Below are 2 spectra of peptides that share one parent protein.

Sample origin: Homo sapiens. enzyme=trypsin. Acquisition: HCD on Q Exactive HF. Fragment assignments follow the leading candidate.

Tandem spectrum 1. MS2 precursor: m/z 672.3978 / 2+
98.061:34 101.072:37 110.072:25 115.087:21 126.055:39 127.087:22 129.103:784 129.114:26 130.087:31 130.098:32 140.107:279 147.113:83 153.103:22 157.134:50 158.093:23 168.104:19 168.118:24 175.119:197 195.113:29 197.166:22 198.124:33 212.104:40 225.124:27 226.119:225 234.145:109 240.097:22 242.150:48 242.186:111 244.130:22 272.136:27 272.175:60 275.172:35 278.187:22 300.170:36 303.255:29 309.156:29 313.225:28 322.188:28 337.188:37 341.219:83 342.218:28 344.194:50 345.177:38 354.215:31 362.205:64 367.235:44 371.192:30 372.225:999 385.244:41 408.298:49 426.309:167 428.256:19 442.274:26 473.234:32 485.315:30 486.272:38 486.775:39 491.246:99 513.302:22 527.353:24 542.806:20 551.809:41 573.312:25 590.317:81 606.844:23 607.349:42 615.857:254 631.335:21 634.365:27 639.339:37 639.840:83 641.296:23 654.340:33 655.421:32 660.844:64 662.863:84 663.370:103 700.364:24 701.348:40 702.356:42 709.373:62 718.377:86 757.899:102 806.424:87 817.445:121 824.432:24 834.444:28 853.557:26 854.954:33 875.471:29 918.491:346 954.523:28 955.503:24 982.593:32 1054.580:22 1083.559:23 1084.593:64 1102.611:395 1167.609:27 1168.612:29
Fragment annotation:
147.113	y1
234.145	y2
362.205	y3
491.246	y4
590.317	y5
718.377	y6
817.445	y7
918.491	y8
1102.611	y9
551.809	y9^2
615.857	y10^2
242.186	b2
426.309	b3
527.353	b4
853.557	b7
982.593	b8
129.103	y1-18
130.087	y1-17
344.194	y3-18
345.177	y3-17
473.234	y4-18
700.364	y6-18
701.348	y6-17
1084.593	y9-18
542.806	y9-18^2
607.349	y10-17^2
408.298	b3-18
367.235	int. K(+56.03)TV-18
385.244	int. K(+56.03)TV
513.302	int. K(+56.03)TVQ
101.072	immonium Q
Possible peptides:
  IKK(+56.03)TVQVEQSK: very likely, 90%

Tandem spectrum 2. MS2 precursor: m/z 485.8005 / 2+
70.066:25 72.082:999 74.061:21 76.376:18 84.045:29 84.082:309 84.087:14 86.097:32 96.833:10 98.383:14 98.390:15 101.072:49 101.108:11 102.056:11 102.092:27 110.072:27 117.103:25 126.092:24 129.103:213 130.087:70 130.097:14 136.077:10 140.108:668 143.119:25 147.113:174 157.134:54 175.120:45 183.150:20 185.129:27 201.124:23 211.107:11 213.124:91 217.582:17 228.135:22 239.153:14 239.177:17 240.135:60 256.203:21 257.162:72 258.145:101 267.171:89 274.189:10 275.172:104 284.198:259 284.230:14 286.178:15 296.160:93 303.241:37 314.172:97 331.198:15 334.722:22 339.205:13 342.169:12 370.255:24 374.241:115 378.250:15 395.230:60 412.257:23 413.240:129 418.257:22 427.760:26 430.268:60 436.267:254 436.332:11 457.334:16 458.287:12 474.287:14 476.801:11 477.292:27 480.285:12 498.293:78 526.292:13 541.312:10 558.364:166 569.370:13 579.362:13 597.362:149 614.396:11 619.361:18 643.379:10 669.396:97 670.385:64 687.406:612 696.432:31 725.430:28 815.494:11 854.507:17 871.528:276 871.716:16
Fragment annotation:
147.113	y1
275.172	y2
374.241	y3
558.364	y4
687.406	y5
871.528	y6
436.267	y6^2
284.198	b2
413.240	b3
597.362	b4
696.432	b5
129.103	y1-18
130.087	y1-17
257.162	y2-18
258.145	y2-17
669.396	y5-18
670.385	y5-17
854.507	y6-17
267.171	b2-17
395.230	b3-18
256.203	a2
569.370	a4
476.801	p-18^2
477.292	p-17^2
228.135	int. VQ
286.178	int. K(+56.03)E-28
296.160	int. K(+56.03)E-18
314.172	int. K(+56.03)E
412.257	int. K(+56.03)VQ
480.285	int. K(+56.03)EK(+56.03)-18
498.293	int. K(+56.03)EK(+56.03)
72.082	immonium V
84.045	immonium E-18
84.082	immonium K-17
101.072	immonium Q
101.108	immonium K
102.056	immonium E
Possible peptides:
  VK(+56.03)EK(+56.03)VQK: very likely, 90%

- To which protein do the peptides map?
  Septin-7 (SEPTIN7, Q16181).

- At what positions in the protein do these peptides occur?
  IKKTVQVEQSK (87-97), VKEKVQK (365-371).

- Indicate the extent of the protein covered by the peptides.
  Out of 437 residues, 18; that is 4%.